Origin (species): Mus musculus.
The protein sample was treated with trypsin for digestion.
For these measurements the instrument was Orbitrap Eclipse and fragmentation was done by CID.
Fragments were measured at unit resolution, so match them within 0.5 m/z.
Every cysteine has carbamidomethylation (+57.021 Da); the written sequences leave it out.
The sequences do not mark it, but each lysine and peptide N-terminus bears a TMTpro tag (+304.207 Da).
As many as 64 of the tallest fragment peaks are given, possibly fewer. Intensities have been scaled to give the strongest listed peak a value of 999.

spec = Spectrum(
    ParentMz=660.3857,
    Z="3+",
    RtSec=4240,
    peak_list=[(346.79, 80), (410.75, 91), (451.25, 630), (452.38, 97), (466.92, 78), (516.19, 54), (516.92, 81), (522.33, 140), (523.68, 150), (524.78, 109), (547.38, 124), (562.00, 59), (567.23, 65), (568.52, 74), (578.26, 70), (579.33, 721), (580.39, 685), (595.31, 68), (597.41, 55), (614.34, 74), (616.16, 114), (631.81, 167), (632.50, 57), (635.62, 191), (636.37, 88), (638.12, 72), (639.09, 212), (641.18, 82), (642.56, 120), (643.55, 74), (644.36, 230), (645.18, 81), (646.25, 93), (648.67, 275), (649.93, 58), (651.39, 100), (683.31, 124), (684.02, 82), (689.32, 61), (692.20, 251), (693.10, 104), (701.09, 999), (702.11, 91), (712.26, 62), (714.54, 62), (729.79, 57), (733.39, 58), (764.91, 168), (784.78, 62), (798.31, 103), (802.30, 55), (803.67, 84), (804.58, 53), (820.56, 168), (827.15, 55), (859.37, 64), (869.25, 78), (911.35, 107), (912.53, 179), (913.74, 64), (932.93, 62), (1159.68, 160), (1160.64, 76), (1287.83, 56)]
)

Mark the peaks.
451.25: y1 +K; 579.33: y2 +Q; 346.79: y3++ +L; 820.56: y4 +Q; 410.75: y4++; 547.38: b2 +EL; 466.92: b5++ +EQQ; 523.68: b6++ +N; 1159.68: b7 +L; 1287.83: b8 +Q; 644.36: b8++; 701.09: b9++ +L; 452.38: y1 13C; 1160.64: b7 13C

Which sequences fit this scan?
* ELEQQNLQLQK (very high, 99%)

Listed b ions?
b2, b5, b6, b7, b8 and b9.

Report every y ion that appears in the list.
y1, y2, y3 and y4.

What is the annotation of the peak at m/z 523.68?
The m/z 523.68 peak is b6++, meaning the first 6 residues (ELEQQN), charge 2+.

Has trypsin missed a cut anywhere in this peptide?
No missed cleavages.